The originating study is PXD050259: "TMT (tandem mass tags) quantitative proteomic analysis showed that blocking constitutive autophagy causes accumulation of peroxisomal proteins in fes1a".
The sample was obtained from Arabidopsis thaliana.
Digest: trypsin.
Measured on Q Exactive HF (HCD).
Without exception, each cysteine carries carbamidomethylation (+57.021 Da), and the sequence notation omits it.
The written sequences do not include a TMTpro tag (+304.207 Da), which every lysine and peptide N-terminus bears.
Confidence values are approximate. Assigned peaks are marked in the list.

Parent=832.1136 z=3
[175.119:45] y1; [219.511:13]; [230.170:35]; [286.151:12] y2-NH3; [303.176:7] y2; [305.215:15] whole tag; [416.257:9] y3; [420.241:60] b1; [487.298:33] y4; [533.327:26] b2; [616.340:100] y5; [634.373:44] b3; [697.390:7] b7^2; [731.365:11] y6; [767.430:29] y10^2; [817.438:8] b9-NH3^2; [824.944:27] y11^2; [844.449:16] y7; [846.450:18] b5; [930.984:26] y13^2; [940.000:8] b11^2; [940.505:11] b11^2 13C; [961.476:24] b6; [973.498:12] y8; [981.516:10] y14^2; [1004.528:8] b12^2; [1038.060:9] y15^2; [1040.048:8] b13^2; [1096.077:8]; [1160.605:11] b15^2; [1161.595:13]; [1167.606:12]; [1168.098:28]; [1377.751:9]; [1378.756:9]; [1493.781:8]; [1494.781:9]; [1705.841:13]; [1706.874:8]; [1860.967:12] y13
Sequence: DITPDDKQELDEALQR
Confidence: very high, 99%
Other candidates: none found
Molecular formula: C94[13C]14H178N24[15N]4O38
Monoisotopic mass: 2493.3208 Da
Error: -0.7 ppm
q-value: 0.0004
Residues whose order the peaks leave open: P4-D5